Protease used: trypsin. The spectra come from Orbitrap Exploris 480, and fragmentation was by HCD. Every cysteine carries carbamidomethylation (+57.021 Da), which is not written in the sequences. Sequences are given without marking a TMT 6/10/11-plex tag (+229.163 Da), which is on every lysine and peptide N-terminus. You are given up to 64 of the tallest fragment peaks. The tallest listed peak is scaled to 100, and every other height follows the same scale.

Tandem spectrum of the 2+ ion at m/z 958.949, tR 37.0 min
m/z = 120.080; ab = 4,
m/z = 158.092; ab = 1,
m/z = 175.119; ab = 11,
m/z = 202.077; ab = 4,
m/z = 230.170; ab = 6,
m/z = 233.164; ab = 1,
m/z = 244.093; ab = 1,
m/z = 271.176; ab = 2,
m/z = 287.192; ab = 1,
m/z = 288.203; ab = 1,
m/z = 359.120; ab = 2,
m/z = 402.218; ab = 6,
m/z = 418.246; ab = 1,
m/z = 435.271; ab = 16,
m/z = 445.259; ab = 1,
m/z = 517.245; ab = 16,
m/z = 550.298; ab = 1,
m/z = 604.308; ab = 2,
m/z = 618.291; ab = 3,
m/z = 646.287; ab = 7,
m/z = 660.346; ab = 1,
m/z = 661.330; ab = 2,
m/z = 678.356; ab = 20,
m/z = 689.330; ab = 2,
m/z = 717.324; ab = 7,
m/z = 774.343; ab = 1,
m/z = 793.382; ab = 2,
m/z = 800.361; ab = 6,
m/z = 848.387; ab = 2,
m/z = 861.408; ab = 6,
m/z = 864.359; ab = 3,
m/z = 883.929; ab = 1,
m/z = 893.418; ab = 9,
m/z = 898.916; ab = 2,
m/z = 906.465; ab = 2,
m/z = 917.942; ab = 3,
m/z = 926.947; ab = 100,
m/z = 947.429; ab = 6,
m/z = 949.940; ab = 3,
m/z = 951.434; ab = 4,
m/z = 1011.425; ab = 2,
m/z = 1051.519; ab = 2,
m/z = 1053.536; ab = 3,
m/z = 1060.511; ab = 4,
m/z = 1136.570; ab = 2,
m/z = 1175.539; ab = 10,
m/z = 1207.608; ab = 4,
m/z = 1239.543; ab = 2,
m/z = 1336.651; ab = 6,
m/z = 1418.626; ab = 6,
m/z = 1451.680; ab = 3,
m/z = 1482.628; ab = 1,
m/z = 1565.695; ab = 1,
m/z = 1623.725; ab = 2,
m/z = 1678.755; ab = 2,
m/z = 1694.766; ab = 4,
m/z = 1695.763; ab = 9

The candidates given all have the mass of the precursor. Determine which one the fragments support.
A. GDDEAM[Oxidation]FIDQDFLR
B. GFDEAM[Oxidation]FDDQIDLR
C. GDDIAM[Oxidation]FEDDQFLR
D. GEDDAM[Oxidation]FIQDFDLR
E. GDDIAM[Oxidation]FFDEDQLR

Best fit: A

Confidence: 0.99
Assigned peaks: 926.947 is precursor-64(2+), 678.356 is y5, 517.245 is b3, 435.271 is y3, 175.119 is y1, 1175.539 is b9-64, 646.287 is b4, 717.324 is b5, 402.218 is b2, 1336.651 is y11-64, 230.170 is cleaved tag, 1418.626 is b11-64, 947.429 is b7-64, 800.361 is b6-64, 120.080 is immonium F, 1207.608 is y10-64, 1060.511 is b8-64, 1053.536 is y8, 1451.680 is y12-64, 949.940 is precursor-18(2+), 618.291 is a4, 864.359 is b6, 793.382 is y6, 1136.570 is y9-64, 689.330 is a5, 271.176 is y2-17, 661.330 is y5-17, 1011.425 is b7, 1239.543 is b9, 359.120 is int. DQD, 906.465 is y7, 660.346 is y5-18, 287.192 is b1, 418.246 is y3-17, 550.298 is y4, 288.203 is y2, 158.092 is y1-17, 1565.695 is b12-64, 1482.628 is b11